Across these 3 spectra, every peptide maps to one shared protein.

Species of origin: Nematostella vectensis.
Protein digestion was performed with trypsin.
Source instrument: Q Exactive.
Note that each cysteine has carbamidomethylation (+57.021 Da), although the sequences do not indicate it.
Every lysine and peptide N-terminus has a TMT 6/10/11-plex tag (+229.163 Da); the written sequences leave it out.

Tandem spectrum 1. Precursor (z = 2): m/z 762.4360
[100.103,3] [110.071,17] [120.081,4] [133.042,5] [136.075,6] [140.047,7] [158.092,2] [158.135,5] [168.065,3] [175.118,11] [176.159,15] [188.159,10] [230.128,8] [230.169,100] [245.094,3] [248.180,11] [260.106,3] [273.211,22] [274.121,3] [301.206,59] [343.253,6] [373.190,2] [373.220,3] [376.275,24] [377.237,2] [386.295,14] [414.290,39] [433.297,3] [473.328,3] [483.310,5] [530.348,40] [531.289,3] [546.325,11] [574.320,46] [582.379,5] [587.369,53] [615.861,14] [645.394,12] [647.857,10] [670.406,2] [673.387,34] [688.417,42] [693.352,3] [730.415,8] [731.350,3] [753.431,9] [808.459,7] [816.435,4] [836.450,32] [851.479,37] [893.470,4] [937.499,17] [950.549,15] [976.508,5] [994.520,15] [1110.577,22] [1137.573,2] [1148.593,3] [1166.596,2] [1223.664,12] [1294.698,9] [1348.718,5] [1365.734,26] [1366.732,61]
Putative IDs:
- AICVYTGPGK 0.99
Annotated peaks: 133.042: C(cam) immonium | 136.075: Y immonium | 230.169: whole tag | 260.106: int(CV) | 273.211: a1 | 274.121: int(IC) | 301.206: b1 | 373.190: int(ICV) | 376.275: y1 | 386.295: a2 | 414.290: b2 | 433.297: y2 | 530.348: y3 | 546.325: a3 | 574.320: b3 | 587.369: y4 | 645.394: a4 | 670.406: y5-H2O | 673.387: b4 | 688.417: y5 | 753.431: parent-H2O^2 | 808.459: a5 | 836.450: b5 | 851.479: y6 | 937.499: b6 | 950.549: y7 | 976.508: b7-H2O | 994.520: b7 | 1110.577: y8 | 1148.593: b9 | 1223.664: y9

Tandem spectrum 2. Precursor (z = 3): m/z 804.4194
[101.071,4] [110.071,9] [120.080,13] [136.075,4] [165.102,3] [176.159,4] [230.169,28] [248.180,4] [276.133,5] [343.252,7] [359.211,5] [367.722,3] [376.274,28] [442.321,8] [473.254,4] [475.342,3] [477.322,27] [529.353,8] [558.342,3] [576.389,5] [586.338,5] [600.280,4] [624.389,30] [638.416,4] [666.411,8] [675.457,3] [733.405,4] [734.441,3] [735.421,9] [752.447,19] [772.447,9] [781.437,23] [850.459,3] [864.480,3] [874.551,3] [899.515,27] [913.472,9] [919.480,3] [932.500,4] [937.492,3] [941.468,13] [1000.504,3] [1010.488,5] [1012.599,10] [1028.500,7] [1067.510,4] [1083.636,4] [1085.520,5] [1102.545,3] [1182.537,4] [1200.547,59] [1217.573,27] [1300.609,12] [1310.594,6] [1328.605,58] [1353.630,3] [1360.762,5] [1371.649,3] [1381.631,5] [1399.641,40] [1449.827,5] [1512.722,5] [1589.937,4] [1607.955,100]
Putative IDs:
- LVSHDCSGDQALFQFTK 0.99
Annotated peaks: 101.071: Q immonium | 110.071: H immonium | 120.080: F immonium | 230.169: whole tag | 276.133: int(FQ) | 343.252: b1 | 367.722: y4-H2O^2 | 376.274: y1 | 442.321: b2 | 477.322: y2 | 529.353: b3 | 624.389: y3 | 638.416: a4 | 666.411: b4 | 734.441: y4-H2O | 735.421: y4-NH3 | 752.447: y4 | 781.437: b5 | 899.515: y5 | 913.472: a6 | 941.468: b6 | 1000.504: a7 | 1010.488: b7-H2O | 1012.599: y6 | 1028.500: b7 | 1067.510: b8-H2O | 1083.636: y7 | 1085.520: b8 | 1182.537: b9-H2O | 1200.547: b9 | 1300.609: a10 | 1310.594: b10-H2O | 1328.605: b10 | 1371.649: a11 | 1381.631: b11-H2O | 1399.641: b11 | 1512.722: b12

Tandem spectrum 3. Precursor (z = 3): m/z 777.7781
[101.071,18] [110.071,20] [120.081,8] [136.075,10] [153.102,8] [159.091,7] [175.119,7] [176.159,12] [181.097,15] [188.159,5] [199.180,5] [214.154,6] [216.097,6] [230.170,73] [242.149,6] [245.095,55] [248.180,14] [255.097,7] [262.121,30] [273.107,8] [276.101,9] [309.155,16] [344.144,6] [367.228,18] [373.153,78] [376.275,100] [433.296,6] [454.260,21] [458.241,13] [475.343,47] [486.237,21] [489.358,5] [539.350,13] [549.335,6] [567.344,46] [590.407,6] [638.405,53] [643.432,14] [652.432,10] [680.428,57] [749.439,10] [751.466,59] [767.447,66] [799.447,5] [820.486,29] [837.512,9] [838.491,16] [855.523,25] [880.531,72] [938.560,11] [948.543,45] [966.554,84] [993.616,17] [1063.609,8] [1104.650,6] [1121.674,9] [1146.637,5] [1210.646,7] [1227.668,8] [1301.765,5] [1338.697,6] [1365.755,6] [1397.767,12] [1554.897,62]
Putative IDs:
- HSLIASQPM(ox)QIIEYVK 0.99
Annotated peaks: 101.071: Q immonium | 110.071: H immonium | 136.075: Y immonium | 214.154: int(QI-CO) | 216.097: int(SQ) | 230.170: whole tag | 242.149: int(QI) | 245.095: int(PM(ox)) | 276.101: int(M(ox)Q) | 367.228: b1 | 373.153: int(QPM(ox)) | 376.275: y1 | 454.260: b2 | 475.343: y2 | 486.237: int(PM(ox)QI) | 539.350: a3 | 549.335: b3-H2O | 567.344: b3 | 638.405: y3 | 652.432: a4 | 680.428: b4 | 749.439: y4-H2O | 751.466: b5 | 767.447: y4 | 820.486: b6-H2O | 838.491: b6 | 880.531: y5 | 938.560: a7 | 948.543: b7-H2O | 966.554: b7 | 993.616: y6 | 1063.609: b8 | 1104.650: y7-NH3 | 1121.674: y7 | 1146.637: b9-CH4SO | 1210.646: b9 | 1301.765: y9-CH4SO | 1338.697: b10 | 1365.755: y9

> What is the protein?
EGF-like domain-containing protein (NEMVEDRAFT_v1g213913, A7SKZ9).